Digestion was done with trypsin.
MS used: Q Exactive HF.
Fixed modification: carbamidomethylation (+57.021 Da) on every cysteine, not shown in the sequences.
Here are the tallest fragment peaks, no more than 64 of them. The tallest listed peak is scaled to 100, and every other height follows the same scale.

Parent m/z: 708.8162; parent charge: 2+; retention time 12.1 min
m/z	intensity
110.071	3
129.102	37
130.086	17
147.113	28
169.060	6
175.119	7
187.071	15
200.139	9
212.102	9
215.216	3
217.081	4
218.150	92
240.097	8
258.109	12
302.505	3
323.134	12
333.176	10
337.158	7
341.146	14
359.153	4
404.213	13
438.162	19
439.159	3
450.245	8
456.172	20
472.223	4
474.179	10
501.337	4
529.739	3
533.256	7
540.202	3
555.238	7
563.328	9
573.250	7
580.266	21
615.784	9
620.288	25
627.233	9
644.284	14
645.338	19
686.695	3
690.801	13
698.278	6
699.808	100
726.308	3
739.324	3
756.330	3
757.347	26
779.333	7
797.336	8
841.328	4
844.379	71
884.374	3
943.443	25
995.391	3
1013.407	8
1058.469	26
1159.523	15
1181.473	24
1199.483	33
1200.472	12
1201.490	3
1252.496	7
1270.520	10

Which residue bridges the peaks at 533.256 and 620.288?
A difference of 87.032 is observed; it matches serine (S), residue mass 87.032.

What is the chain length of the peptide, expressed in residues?
Residue count: 14.

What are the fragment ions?
147.113 [y1] | 218.150 [y2] | 333.176 [y3] | 404.213 [y4] | 533.256 [y5] | 620.288 [y6] | 757.347 [y7] | 844.379 [y8] | 943.443 [y9] | 472.223 [y9++] | 1058.469 [y10] | 529.739 [y10++] | 1159.523 [y11] | 580.266 [y11++] | 615.784 [y12++] | 644.284 [y13++] | 187.071 [b2] | 258.109 [b3] | 359.153 [b4] | 474.179 [b5] | 573.250 [b6] | 797.336 [b8] | 884.374 [b9] | 1013.407 [b10] | 1199.483 [b12] | 1270.520 [b13] | 129.102 [y1-H2O] | 130.086 [y1-NH3] | 200.139 [y2-H2O] | 739.324 [y7-H2O] | 169.060 [b2-H2O] | 240.097 [b3-H2O] | 341.146 [b4-H2O] | 456.172 [b5-H2O] | 555.238 [b6-H2O] | 779.333 [b8-H2O] | 995.391 [b10-H2O] | 1181.473 [b12-H2O] | 1252.496 [b13-H2O] | 699.808 [precursor-H2O++] | 217.081 [internal TD] | 110.071 [imm(H)]

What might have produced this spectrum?
EGATDVSHSEADAK
Confidence in the match: 0.99

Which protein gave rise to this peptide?
Microtubule-associated protein futsch (A0A7M7HGD8), residues 2299 to 2312 (shared; other genes: 1).

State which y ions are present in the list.
y1, y2, y3, y4, y5, y6, y7, y8, y9, y10, y11, y12 and y13.

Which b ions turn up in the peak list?
b2, b3, b4, b5, b6, b8, b9, b10, b12 and b13.